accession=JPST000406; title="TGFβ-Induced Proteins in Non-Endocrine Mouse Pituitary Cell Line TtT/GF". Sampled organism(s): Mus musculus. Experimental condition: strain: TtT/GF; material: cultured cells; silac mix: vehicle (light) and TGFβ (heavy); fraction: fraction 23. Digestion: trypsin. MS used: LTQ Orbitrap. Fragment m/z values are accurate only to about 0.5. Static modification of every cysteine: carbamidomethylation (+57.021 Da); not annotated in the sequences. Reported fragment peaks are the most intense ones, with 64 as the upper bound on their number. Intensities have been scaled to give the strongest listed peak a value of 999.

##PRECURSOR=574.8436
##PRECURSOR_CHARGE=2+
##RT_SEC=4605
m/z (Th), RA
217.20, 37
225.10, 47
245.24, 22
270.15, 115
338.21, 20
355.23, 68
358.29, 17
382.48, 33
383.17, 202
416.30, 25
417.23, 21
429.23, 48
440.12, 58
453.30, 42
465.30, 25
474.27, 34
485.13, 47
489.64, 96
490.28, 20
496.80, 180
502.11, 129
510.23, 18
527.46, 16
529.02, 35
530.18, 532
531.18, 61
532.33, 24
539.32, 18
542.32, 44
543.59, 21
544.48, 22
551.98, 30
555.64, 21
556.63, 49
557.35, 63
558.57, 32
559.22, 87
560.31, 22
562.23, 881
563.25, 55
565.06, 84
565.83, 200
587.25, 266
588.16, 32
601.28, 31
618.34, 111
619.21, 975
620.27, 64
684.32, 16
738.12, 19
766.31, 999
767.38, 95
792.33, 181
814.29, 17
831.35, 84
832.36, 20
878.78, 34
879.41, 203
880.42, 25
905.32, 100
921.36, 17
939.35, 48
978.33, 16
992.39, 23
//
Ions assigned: 465.30 [y5] | 562.23 [y6 +P] | 619.21 [y7 +G] | 766.31 [y8 +F] | 879.41 [y9 +L] | 440.12 [y9++] | 496.80 [y10++ +L] | 270.15 [b3 +GVL] | 383.17 [b4 +L] | 530.18 [b5 +F] | 587.25 [b6 +G] | 684.32 [b7 +P] | 939.35 [b10 +PGT] | 601.28 [y7-H2O] | 355.23 [a4] | 559.22 [a6] | 565.83 [parent-H2O++] | 531.18 [b5 isotope] | 563.25 [y6 isotope] | 588.16 [b6 isotope] | 620.27 [y7 isotope] | 767.38 [y8 isotope] | 880.42 [y9 isotope]
Leading candidate: GVLLFGPPGTGK[+6.0201]
ID confidence: 0.99
Next best: n/a
Modified residues: a heavy SILAC label on K12
Molecular formula: C48[13C]6H87N13O14
Calculated monoisotopic mass: 1147.6697 Da
Precursor mass error: +2.6 ppm
Explained intensity: 75%
Bond coverage: 7 of 11
Species: Mus musculus
Precursor neutral mass: 1147.673 Da